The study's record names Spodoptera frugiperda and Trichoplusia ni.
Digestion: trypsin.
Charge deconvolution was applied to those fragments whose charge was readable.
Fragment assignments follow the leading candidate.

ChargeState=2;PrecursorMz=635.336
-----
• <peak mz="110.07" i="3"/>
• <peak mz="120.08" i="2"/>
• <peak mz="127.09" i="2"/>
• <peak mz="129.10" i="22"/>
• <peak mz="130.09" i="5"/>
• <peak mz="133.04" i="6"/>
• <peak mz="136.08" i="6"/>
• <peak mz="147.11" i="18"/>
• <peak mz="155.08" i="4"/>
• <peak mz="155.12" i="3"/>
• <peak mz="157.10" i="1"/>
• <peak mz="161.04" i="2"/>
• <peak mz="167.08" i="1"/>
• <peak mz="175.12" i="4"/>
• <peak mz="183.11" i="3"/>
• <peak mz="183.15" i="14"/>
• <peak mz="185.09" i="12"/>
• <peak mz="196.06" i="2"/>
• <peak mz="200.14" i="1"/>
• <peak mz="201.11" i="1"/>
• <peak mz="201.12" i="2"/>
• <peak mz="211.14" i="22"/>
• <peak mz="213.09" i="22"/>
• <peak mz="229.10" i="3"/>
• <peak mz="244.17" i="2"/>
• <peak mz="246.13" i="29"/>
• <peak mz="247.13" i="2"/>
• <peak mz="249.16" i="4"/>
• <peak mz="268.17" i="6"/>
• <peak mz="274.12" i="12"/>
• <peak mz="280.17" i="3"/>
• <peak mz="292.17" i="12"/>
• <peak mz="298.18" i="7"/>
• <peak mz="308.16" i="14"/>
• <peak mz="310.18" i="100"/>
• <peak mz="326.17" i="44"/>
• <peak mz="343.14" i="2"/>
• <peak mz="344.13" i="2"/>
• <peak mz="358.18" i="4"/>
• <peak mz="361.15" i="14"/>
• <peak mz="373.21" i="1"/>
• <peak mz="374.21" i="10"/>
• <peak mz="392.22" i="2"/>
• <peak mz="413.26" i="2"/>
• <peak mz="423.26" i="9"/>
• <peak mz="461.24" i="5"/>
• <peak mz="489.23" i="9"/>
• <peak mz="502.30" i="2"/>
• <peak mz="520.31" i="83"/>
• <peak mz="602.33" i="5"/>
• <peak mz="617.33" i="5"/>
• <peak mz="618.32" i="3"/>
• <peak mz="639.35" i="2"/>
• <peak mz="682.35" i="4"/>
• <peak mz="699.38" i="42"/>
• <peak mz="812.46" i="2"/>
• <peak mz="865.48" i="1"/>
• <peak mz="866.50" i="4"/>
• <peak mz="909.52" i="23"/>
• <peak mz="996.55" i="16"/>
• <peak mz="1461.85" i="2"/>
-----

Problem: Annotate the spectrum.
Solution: 175.12 = y1 +R, 602.33 = y5, 699.38 = y6 +P, 812.46 = y7 +L, 909.52 = y8 +P, 996.55 = y9 +S, 274.12 = b2 +C[Carbamidomethyl]L, 361.15 = b3 +S, 682.35 = y6-NH3, 343.14 = b3-H2O, 133.04 = a1, 246.13 = a2, 280.17 = int LSP-H2O, 298.18 = int LSP

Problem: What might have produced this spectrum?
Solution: C[Carbamidomethyl]LSPLPPQTTR
ID confidence: 0.99

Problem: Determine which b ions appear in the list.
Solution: b2 and b3.